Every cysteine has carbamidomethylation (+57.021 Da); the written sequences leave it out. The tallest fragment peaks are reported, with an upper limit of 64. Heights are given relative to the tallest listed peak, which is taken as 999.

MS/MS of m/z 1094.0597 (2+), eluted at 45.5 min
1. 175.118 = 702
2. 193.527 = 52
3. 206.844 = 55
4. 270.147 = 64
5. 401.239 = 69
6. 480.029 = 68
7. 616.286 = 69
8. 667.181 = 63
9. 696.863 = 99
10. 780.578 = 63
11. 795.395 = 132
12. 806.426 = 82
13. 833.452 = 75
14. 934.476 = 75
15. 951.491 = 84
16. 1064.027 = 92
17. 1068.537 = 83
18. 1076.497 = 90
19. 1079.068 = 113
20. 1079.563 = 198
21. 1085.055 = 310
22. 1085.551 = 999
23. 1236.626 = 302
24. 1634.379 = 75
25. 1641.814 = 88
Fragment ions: y1 at 175.118, y9 at 1068.537, y11 at 1236.626, y12²⁺ at 696.863, b4 at 401.239, b7 at 795.395, b8 at 951.491, y14-NH3 at 1641.814, b3-H2O at 270.147, b8-NH3 at 934.476, parent-H2O²⁺ at 1085.055, parent-NH3²⁺ at 1085.551
Proposed peptide: SSILQHERPASLYQSSIDR, 90%
Chemical formula: C93H151N29O32 | Matched intensity: 73% | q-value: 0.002 | From protein: Sorbin and SH3 domain-containing protein 2 (SORBS2, O94875) | Protein positions: 220-238 | Neutral mass: 2186.105 Da

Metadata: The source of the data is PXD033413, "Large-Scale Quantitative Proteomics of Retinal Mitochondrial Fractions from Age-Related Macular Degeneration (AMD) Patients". Material from Homo sapiens was analysed. The proteins were cleaved with trypsin. Run on Orbitrap Fusion Lumos.